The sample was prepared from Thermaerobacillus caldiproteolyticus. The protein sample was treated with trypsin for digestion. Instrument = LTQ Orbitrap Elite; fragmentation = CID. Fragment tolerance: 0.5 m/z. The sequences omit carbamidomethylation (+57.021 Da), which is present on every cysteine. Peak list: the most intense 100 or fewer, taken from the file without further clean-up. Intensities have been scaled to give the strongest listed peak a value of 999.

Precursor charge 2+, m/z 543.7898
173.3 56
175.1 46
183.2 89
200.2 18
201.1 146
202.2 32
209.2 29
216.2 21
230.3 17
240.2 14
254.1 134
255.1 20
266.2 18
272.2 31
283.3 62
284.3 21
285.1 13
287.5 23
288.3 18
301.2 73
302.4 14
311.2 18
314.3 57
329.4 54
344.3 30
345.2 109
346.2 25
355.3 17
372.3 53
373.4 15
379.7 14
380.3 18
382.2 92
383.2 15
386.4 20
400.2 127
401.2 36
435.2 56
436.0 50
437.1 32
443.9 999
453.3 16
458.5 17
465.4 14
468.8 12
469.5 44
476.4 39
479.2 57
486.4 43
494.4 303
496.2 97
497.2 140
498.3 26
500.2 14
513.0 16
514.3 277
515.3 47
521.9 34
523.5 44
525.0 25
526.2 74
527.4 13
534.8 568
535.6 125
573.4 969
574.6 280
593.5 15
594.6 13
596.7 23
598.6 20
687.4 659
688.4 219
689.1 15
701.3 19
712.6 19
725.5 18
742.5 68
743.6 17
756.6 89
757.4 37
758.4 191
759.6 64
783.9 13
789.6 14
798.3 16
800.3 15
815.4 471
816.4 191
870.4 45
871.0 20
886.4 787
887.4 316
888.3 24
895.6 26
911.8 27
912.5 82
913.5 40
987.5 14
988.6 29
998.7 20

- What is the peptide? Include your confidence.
  VTAGANPMGIR - 0.99

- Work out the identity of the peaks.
  175.1 [y1] | 183.2 [b2-H2O] | 201.1 [b2] | 254.1 [b3-H2O] | 272.2 [b3] | 301.2 [a4] | 344.3 [y6++] | 345.2 [y3] | 372.3 [a5] | 382.2 [b5-H2O] | 383.2 [b5-H2O 13C] | 400.2 [b5] | 401.2 [b5 13C] | 443.9 [y9++] | 476.4 [y4] | 494.4 [y10++] | 496.2 [b6-H2O] | 497.2 [b6-NH3] | 498.3 [b6-NH3 13C] | 514.3 [b6] | 515.3 [b6 13C] | 534.8 [precursor-H2O++] | 573.4 [y5] | 574.6 [y5 13C] | 687.4 [y6] | 688.4 [y6 13C] | 758.4 [y7] | 759.6 [y7 13C] | 815.4 [y8] | 816.4 [y8 13C] | 886.4 [y9] | 887.4 [y9 13C] | 912.5 [b10] | 913.5 [b10 13C]

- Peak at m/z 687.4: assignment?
  The ion at m/z 687.4 is y6, corresponding to the last 6 residues (NPMGIR), charge 1+.

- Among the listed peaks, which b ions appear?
  b2, b3, b5, b6 and b10.